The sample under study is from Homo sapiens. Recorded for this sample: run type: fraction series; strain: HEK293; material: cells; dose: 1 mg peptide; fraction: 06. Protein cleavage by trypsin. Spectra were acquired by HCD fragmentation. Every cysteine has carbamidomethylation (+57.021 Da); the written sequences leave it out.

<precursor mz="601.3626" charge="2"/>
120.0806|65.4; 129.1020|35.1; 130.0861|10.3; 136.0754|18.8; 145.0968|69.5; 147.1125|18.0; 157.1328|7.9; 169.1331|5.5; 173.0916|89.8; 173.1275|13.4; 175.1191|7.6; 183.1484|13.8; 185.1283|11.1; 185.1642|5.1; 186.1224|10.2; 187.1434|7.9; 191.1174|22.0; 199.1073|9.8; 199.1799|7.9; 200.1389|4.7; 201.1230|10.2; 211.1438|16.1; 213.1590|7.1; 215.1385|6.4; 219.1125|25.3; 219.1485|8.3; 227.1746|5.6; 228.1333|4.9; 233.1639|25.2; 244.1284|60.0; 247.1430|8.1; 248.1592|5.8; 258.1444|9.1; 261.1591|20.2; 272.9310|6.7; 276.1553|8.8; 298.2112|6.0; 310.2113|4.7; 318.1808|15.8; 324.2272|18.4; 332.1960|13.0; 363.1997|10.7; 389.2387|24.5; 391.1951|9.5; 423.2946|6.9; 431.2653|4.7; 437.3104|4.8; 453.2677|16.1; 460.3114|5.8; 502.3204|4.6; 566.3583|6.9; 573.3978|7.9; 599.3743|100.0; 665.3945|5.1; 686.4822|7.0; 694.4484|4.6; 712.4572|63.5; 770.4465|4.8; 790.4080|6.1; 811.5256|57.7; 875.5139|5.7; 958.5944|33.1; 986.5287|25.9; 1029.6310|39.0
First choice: TAAFVLPILQ[+0.9840]K
Reliability: very high
Modifications: deamidation on Q10 | Chemical formula: C58H96N12O15 | Mass error: -1.0 ppm | Bond coverage: 9 of 10 | Source protein: Probable ATP-dependent RNA helicase DDX49 (DDX49, Q9Y6V7) | Protein positions: 53-63 | Species: Homo sapiens | Measured neutral mass: 1200.711 Da | Order taken from the database: T1-A2
Matched peaks: 120.0806 = F immonium, 129.1020 = y1-H2O, 130.0861 = y1-NH3, 145.0968 = a2, 147.1125 = y1, 173.0916 = b2, 183.1484 = internal LP-CO, 185.1642 = internal VL-CO, 191.1174 = internal AF-CO, 199.1799 = internal IL-CO, 211.1438 = internal LP, 213.1590 = internal VL, 219.1125 = internal AF, 219.1485 = internal FV-CO, 227.1746 = internal IL, 244.1284 = b3, 247.1430 = internal FV, 258.1444 = y2-H2O, 276.1553 = y2, 310.2113 = internal VLP, 318.1808 = internal AFV, 324.2272 = internal LPI, 363.1997 = a4, 389.2387 = y3, 391.1951 = b4, 423.2946 = internal VLPI, 431.2653 = internal AFVL, 437.3104 = internal LPIL, 453.2677 = internal PILQ[+0.9840], 502.3204 = y4, 599.3743 = y5, 712.4572 = y6, 811.5256 = y7, 958.5944 = y8, 1029.6310 = y9